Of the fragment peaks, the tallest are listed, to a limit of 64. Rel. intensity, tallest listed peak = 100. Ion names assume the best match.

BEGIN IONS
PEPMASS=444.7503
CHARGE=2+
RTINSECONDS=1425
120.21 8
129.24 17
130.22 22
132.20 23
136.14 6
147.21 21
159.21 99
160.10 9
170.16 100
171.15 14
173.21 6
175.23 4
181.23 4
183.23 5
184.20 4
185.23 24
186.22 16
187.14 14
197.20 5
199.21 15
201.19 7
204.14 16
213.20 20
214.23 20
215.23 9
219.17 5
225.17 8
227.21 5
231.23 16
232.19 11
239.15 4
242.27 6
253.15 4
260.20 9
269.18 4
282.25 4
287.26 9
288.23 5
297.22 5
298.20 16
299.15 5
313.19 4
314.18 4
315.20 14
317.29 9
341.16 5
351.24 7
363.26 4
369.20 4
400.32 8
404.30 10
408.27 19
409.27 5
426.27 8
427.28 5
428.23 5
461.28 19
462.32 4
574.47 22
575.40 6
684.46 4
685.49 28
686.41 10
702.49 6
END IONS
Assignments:
| m/z | ion |
|---|---|
| 129.24 | y1-H2O |
| 147.21 | y1 |
| 231.23 | y5 2+ |
| 242.27 | y2-H2O |
| 260.20 | y2 |
| 287.26 | a2 |
| 297.22 | b2-H2O |
| 298.20 | b2-NH3 |
| 315.20 | b2 |
| 317.29 | y3 |
| 400.32 | a3 |
| 404.30 | y4 |
| 428.23 | b3 |
| 461.28 | y5 |
| 462.32 | y5 13C |
| 574.47 | y6 |
| 575.40 | y6 13C |
| 684.46 | y7-H2O |
| 685.49 | y7-NH3 |
| 686.41 | y7-NH3 13C |
| 702.49 | y7 |
Candidates:
#1 WQLGSGLK (prob. 0.99)
Chemical formula: C41H65N11O11
Error: -0.5 ppm
Explained intensity: 30%
Cleavages seen: 7 of 7
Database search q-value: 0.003
Species: Apis mellifera
Measured neutral mass: 887.486 Da
Termini: one end was not made by the enzyme

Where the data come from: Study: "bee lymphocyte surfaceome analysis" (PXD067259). Sample from Apis mellifera. Sample details: material: hemocytes; extract: cell-surface tryptic shaving peptides. Digestion protease: trypsin. Run on Orbitrap Exploris 240, fragmented with HCD. The fragment scans are low resolution (about ±0.5 m/z).